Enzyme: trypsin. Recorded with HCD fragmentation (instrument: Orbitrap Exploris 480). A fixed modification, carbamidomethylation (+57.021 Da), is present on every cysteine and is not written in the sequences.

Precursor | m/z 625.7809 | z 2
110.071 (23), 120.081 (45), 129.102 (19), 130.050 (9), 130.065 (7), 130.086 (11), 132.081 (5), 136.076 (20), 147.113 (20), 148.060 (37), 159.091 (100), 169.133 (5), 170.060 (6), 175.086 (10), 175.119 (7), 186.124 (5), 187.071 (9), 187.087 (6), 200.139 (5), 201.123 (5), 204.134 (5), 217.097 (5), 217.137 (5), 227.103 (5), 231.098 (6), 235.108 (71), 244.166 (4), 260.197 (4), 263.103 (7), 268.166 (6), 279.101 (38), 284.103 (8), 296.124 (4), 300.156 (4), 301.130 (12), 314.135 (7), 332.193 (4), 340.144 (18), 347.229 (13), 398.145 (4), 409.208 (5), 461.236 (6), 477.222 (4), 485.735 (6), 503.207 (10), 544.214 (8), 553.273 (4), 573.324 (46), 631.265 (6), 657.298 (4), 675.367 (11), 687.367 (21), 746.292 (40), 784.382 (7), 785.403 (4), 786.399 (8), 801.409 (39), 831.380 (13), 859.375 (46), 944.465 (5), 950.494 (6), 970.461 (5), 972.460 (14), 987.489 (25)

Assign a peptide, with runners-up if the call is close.
- AMHYQDLIME (99%)

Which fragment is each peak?
110.071 = imm H | 130.050 = y1-H2O | 136.076 = imm Y | 148.060 = y1 | 279.101 = y2 | 340.144 = b3 | 503.207 = b4 | 544.214 = internal HYQD | 631.265 = b5 | 746.292 = b6 | 831.380 = a7 | 859.375 = b7 | 944.465 = a8 | 972.460 = b8

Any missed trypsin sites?
Zero.

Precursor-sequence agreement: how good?
theoretical_mz=625.7808; error=+0.1 ppm.

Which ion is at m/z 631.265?
m/z 631.265: b5, the first 5 residues (AMHYQ), charge 1+.

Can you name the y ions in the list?
y1 and y2.